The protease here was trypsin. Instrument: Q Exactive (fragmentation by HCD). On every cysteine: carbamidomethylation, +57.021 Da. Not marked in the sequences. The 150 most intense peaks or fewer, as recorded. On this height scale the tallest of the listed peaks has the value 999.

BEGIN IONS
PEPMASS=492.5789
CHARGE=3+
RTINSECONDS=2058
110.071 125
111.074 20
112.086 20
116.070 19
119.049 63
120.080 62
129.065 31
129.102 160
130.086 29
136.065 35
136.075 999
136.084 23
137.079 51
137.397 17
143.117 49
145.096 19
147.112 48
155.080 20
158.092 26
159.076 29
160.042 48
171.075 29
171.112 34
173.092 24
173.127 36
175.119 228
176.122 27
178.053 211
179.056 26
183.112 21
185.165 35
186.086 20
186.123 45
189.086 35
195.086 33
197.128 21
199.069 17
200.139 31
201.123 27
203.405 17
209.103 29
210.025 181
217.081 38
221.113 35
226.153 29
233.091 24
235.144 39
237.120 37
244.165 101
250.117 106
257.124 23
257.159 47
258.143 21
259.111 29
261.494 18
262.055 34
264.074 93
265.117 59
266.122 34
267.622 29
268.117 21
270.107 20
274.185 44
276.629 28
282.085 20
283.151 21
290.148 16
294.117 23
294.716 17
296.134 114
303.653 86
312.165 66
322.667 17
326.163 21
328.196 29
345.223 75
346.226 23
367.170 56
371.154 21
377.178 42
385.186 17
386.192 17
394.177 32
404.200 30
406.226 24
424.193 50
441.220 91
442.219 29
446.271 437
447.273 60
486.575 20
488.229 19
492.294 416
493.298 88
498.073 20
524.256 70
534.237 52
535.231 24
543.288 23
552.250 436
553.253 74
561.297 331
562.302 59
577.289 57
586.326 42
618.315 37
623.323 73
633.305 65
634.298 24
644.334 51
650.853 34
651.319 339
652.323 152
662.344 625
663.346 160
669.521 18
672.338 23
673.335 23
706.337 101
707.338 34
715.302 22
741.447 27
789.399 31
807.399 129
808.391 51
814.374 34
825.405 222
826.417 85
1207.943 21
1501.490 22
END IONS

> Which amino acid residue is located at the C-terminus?
Arginine [R].

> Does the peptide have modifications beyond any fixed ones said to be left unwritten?
Modifications to report: none.

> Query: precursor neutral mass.
Multiplying (m/z − 1.00728) by 3 gives a neutral mass of 1474.715 Da.

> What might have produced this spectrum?
TGHAGQVYTDTAVR, probability 0.99

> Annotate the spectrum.
110.071: immonium H
111.074: immonium H iso1
112.086: immonium R-NH3
129.065: AG internal
136.075: immonium Y
137.079: immonium Y iso1
143.117: AV-CO internal
145.096: TA-CO internal
155.080: TA-H2O internal
158.092: y1-NH3
159.076: b2
171.112: AV internal
173.092: TA internal
175.119: y1
176.122: y1 iso1
186.086: GQ internal
189.086: TD-CO internal
195.086: GH internal
199.069: TD-H2O internal
209.103: HA internal
217.081: TD internal
237.120: YT-CO internal
257.124: AGQ internal
257.159: y2-NH3
265.117: YT internal
266.122: GHA internal
267.622: b6-H2O(2+)
268.117: b6-NH3(2+)
274.185: y2
276.629: b6(2+)
296.134: b3
322.667: y6-H2O(2+)
326.163: b7(2+)
328.196: y3-NH3
345.223: y3
346.226: y3 iso1
367.170: b4
404.200: y7-H2O(2+)
424.193: b5
446.271: y4
447.273: y4 iso1
486.575: parent-H2O(3+)
524.256: a6
534.237: b6-H2O
543.288: y5-H2O
552.250: b6
553.253: b6 iso1
561.297: y5
562.302: y5 iso1
623.323: a7
633.305: b7-H2O
634.298: b7-NH3
644.334: y6-H2O
651.319: b7
652.323: b7 iso1
662.344: y6
663.346: y6 iso1
807.399: y7-H2O
814.374: b8
825.405: y7

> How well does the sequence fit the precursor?
The theoretical m/z is 492.5794, which gives an error of -1.1 ppm.

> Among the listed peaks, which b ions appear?
b2, b3, b4, b5, b6, b7 and b8.